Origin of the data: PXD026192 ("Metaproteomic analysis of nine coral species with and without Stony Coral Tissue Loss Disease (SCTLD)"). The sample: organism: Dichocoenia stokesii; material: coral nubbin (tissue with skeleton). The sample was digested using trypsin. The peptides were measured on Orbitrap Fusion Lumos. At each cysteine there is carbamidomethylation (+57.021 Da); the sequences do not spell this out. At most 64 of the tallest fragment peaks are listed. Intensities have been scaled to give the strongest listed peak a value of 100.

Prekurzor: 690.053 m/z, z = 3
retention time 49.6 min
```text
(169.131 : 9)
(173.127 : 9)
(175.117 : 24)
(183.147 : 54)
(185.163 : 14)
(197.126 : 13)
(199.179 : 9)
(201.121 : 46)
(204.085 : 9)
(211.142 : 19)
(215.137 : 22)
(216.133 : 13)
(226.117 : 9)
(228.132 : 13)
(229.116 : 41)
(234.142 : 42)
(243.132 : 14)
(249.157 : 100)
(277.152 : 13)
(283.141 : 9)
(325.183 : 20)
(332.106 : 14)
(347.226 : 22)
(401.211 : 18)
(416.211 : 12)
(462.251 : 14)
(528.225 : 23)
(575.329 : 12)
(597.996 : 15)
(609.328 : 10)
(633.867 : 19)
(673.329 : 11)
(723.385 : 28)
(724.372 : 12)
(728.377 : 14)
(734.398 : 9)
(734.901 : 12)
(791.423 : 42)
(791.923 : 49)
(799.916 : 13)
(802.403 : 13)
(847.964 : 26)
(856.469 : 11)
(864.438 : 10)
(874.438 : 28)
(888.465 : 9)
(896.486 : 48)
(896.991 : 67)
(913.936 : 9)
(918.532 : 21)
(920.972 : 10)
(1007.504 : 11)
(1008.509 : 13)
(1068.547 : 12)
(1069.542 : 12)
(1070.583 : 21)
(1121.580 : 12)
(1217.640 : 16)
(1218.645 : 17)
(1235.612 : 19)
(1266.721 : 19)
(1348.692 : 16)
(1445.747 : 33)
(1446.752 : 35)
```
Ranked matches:
1. YLPLNLQRPVPSDIDISK	0.99
Modified residues: none; Backbone bonds with an ion: 9 of 17; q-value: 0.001; Residues whose order the peaks leave open: Y1-L2, L6-V10, P11-D13, S17-K18
Ions assigned:
234.142  y2
347.226  y3
462.251  y4
575.329  y5
874.438  y8
734.398  y13²⁺
791.423  y14²⁺
847.964  y15²⁺
896.486  y16²⁺
597.996  y16³⁺
277.152  b2
216.133  y2-H2O
673.329  y6-NH3
249.157  a2
325.183  PLN internal
528.225  PSDID internal
734.901  y13²⁺ M+1
791.923  y14²⁺ M+1
896.991  y16²⁺ M+1